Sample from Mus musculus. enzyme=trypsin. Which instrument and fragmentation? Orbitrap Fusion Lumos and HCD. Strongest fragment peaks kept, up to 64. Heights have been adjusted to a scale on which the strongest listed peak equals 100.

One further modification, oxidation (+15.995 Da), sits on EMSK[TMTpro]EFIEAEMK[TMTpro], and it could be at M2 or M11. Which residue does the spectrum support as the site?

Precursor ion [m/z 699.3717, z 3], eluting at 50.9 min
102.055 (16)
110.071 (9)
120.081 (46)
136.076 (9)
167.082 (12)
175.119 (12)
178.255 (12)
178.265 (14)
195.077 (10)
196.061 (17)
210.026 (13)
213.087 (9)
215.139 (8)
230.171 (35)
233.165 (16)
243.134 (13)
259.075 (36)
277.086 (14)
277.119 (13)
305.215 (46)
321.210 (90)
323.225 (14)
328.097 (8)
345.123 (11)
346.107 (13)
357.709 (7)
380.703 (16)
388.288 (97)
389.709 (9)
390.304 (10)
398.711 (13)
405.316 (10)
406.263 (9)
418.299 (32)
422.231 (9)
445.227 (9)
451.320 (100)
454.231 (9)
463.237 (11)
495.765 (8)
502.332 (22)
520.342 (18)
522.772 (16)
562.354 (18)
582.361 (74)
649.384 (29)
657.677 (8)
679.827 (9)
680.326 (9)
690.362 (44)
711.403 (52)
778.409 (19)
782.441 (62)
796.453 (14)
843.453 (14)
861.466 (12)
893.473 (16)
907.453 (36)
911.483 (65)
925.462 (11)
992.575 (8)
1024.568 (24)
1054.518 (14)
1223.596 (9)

The observation of y2 at 582.361, y4 at 782.441 and y5 at 911.483 is consistent with M2 and inconsistent with M11. Localized to M2: EM[Oxidation]SK[TMTpro]EFIEAEMK[TMTpro].

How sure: confident, 99%
Annotation:
- y1, 451.320
- y2, 582.361
- y5, 911.483
- y4, 782.441
- y3, 711.403
- F immonium, 120.081
- whole tag, 305.215
- b2-H2O, 259.075
- b5-H2O, 907.453
- internal SK[TMTpro]E, 649.384
- y6, 1024.568
- internal SK[TMTpro]-H2O, 502.332
- b4-H2O, 778.409
- internal SK[TMTpro], 520.342
- internal K[TMTpro]E, 562.354
- a1, 102.055
- y5-H2O, 893.473
- internal SK[TMTpro]EF, 796.453
- b2, 277.086
- b6-H2O, 1054.518
- internal IE, 243.134
- b3-H2O, 346.107
- b4++, 398.711
- internal EF, 277.119
- b5-CH4SO, 861.466
- b5, 925.462
- b5++, 463.237
- b2-CH4SO, 213.087
- b4-H2O++, 389.709
- b5-H2O++, 454.231
- internal IE-CO, 215.139